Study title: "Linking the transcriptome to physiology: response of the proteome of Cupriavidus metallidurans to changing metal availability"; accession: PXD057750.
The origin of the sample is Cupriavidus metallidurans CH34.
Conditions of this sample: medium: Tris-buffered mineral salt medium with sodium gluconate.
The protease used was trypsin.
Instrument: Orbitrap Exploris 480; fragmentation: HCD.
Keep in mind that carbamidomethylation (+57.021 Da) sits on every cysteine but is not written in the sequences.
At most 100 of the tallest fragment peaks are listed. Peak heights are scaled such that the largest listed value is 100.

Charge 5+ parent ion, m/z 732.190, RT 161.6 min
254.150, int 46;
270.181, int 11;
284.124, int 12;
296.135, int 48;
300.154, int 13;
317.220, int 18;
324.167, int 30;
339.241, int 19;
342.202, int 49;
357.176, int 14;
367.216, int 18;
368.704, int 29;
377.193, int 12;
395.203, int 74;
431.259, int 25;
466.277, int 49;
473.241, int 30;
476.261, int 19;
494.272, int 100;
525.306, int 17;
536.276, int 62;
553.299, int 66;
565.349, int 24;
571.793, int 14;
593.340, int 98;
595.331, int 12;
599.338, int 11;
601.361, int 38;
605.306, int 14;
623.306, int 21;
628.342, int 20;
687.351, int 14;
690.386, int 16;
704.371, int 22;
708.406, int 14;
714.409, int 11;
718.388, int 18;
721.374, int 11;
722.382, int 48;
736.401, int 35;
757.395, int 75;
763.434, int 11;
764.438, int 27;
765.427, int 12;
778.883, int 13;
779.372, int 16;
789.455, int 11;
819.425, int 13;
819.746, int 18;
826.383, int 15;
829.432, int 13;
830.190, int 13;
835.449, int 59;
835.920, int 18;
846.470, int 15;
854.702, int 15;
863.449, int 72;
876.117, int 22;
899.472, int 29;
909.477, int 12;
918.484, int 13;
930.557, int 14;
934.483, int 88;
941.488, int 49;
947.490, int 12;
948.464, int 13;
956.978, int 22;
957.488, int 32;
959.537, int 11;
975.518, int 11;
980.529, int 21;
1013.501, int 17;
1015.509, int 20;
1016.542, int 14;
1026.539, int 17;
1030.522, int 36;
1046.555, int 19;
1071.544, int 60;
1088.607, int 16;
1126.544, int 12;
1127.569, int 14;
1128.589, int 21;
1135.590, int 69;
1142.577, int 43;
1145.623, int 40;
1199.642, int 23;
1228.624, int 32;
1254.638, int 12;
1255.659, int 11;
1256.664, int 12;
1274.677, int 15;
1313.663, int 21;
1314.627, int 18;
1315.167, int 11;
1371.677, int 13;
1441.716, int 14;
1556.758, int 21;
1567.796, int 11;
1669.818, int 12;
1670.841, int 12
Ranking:
  IEVVASHVPVGLGEPLFDKLDADIAHAMMGINAVK (confident, 99%)
PTMs: none
Elemental formula: C164H266N42O48S2
Share of listed intensity explained: 56%
Bond coverage: 22 of 34
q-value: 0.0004
Source protein: Chorismate synthase (aroC, Q1LPA2)
Location: 207-241
Neutral mass: 3655.914 Da
Peak assignments: y9 at 934.483, y21+++ at 757.395, VASH internal at 395.203, y8 at 863.449, y21++ at 1135.590, PVGLGE internal at 553.299, y10++ at 536.276, y10 at 1071.544, b3 at 342.202, y27+++ at 941.488, ASH internal at 296.135, PVG internal at 254.150, y11 at 1142.577, y6 at 601.361, y19++ at 1030.522, b7 at 736.401, y23++ at 1228.624, PLFD internal at 473.241, SHV internal at 324.167, y17++ at 899.472, b7++ at 368.704, y4 at 431.259, y18++ at 956.978, y25+++ at 876.117, y25++ at 1313.663, y15 at 1556.758, y12++ at 628.342, b7-H2O at 718.388, y3 at 317.220, b11 at 1088.607, y14 at 1441.716, y19+++ at 687.351, GLGE internal at 357.176, a7 at 708.406, y11++ at 571.793, y23+++ at 819.425, y15++ at 778.883, LGE internal at 300.154, y18-NH3++ at 948.464, GEP internal at 284.124, y16 at 1669.818, b32++ at 1670.841, y12 isotope at 1256.664, VVA internal at 270.181, y14++ at 721.374, y12 at 1255.659, b6 at 599.338